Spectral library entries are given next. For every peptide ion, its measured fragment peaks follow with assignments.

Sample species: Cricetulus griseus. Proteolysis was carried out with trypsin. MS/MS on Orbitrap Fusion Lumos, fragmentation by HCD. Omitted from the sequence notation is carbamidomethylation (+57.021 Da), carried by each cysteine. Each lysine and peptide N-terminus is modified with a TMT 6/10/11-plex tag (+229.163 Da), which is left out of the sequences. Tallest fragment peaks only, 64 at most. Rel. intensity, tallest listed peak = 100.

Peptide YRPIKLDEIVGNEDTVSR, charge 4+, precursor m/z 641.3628
	(175.1191,22) y1
	(178.2622,26)
	(230.1704,68) whole tag
	(245.1247,9) y2-NH3
	(248.1810,30)
	(262.1512,14) y2
	(317.2026,20)
	(376.2768,23)
	(430.2864,19)
	(446.2453,10)
	(448.9519,72) b7^3
	(449.2860,100) b7^3+i
	(462.2672,46) y4
	(482.6348,16)
	(482.9694,19)
	(491.9669,42) b8^3
	(492.3012,65) b8^3+i
	(520.3298,11)
	(520.6641,21)
	(529.6642,14) b9^3
	(529.9965,21) b9^3+i
	(539.3403,17)
	(543.3710,14)
	(553.6872,15)
	(563.0189,9)
	(577.2948,26) y5
	(582.0258,12)
	(594.8633,10)
	(614.4083,10)
	(615.4111,11) b6^2
	(620.0400,13)
	(632.8916,12)
	(637.3586,17)
	(664.4116,10) b7-NH3^2
	(672.9248,31) b7^2
	(673.4262,37) b7^2+i
	(701.3967,14)
	(706.3373,16) y6
	(723.4484,11)
	(723.9498,15)
	(728.9338,13) b8-NH3^2
	(729.4340,18) b8-NH3^2+i
	(737.4462,38) b8^2
	(737.9476,59) b8^2+i
	(739.4196,15)
	(740.4227,17)
	(743.4505,13)
	(744.4536,17)
	(779.9904,10)
	(780.4921,18)
	(793.9879,11) b9^2
	(794.4896,24)
	(803.7774,10)
	(820.3801,12) y7
	(852.5027,12)
	(853.5068,23)
	(860.3774,10) y8-NH3
	(877.4020,54) y8
	(966.5908,13)
	(976.4702,16) y9
	(1053.6227,20)
	(1124.6598,35)
	(1126.6613,33)
	(1128.6671,52)
Posterior probability: 0.99

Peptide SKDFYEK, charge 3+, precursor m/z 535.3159
	(120.0808,5) F immonium
	(169.1336,5)
	(173.1496,7)
	(175.1190,7)
	(175.1563,5)
	(178.2578,4)
	(178.2646,4)
	(186.1529,5)
	(188.1597,8)
	(197.1284,4)
	(230.1703,100) whole tag
	(248.1808,16)
	(273.2125,4)
	(301.2075,13)
	(317.2023,4) b1
	(323.7363,5)
	(359.2549,10)
	(372.2814,5)
	(376.2762,34) y1
	(377.2395,4)
	(386.2611,5)
	(395.2474,56) b3^2
	(400.2759,16)
	(454.7837,4)
	(457.2971,4)
	(459.3127,6)
	(463.3075,5)
	(468.7812,8) b4^2
	(473.3285,5)
	(475.3438,6)
	(505.3192,12) y2
	(550.3134,8) b5^2
	(614.8345,8) b6^2
	(623.8399,11)
	(631.3606,4)
	(632.3630,7)
	(635.3689,9) y6-H2O^2
	(655.4344,6)
	(668.3818,12) y3
	(671.4655,32)
	(687.8875,10)
	(693.4244,4)
	(714.8990,5)
	(715.3970,7)
	(723.4058,23)
	(723.9072,42)
	(724.4072,51)
	(725.4102,59)
	(789.4876,6) b3
	(815.4502,26) y4
	(840.4920,7)
	(911.5276,15)
	(912.5298,27)
	(913.6064,9)
	(914.5378,20)
	(915.6177,8)
	(930.4777,6) y5
	(1220.6499,4)
	(1277.6740,6)
	(1287.6777,10)
	(1289.6819,11)
	(1291.6790,14)
	(1293.6957,11)
	(1295.6926,20)
Posterior probability: 0.99

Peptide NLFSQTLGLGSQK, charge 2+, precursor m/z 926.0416
	(120.3354,2)
	(121.8448,2)
	(124.5860,2)
	(167.3435,2)
	(173.1494,3)
	(178.2615,100)
	(181.4478,3)
	(188.0991,3)
	(220.8756,3)
	(230.1702,33) whole tag
	(245.2384,3)
	(245.5588,3)
	(273.2129,3)
	(294.9521,6)
	(302.8225,3)
	(316.2185,6) a1
	(344.2136,25) b1
	(376.2767,8) y1
	(381.2151,4)
	(386.2964,3)
	(429.3017,12) a2
	(457.2971,18) b2
	(504.3348,5) y2
	(537.7738,3)
	(591.3664,6) y3
	(604.3668,14) b3
	(648.3888,13) y4
	(664.4067,4)
	(691.3991,11) b4
	(791.4626,5) a5
	(818.4934,11) y6
	(819.4501,5) b5
	(918.0304,4)
	(920.5059,6) b6
	(921.5078,9)
	(1032.6244,6) y8
	(1034.5907,4)
	(1091.6128,6)
	(1395.7905,6)
	(1462.5764,3)
	(1575.2946,4)
	(1693.9647,4)
	(1697.9648,5)
	(1734.6669,5)
Posterior probability: 0.99

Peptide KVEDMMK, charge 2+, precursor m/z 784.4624
	(155.1261,7)
	(156.1231,4)
	(157.0873,3)
	(157.1328,3)
	(158.1298,4)
	(173.1496,7)
	(175.1563,5)
	(178.2581,4)
	(178.2647,3)
	(186.1530,5)
	(188.1597,6)
	(230.1703,93) whole tag
	(248.1810,10)
	(313.2441,3)
	(376.2764,29) y1
	(433.3096,4)
	(465.7867,11) b4^2
	(507.3172,13) y2
	(559.4341,16) a1
	(587.4288,49) b1
	(638.3572,53) y3
	(658.5023,9) a2
	(671.3682,3)
	(686.4971,15) b2
	(698.3915,4)
	(701.4045,3)
	(705.3995,3)
	(705.9003,4)
	(707.4026,6)
	(753.3842,16) y4
	(772.4410,5)
	(773.4427,5)
	(775.4541,9) precursor-H2O^2
	(776.4482,9)
	(787.5452,6) a3
	(815.5400,18) b3
	(832.5666,4)
	(858.5822,5)
	(882.4271,16) y5
	(907.4894,4)
	(930.5666,94) b4
	(981.4953,28) y6
	(1033.6117,4) a5
	(1038.5280,4)
	(1061.6072,21) b5
	(1164.6515,7) a6
	(1184.6339,4)
	(1192.6470,15) b6
	(1209.6730,3)
	(1210.6578,17)
	(1241.6572,4)
	(1251.6644,5)
	(1253.6689,5)
	(1255.6654,4)
	(1257.6841,5)
	(1259.6791,10)
	(1338.7529,21)
	(1392.7705,6)
	(1393.7714,9)
	(1395.7777,15)
	(1409.7899,44)
	(1410.7919,51)
	(1412.7998,46)
	(1413.7972,100)
Posterior probability: 0.99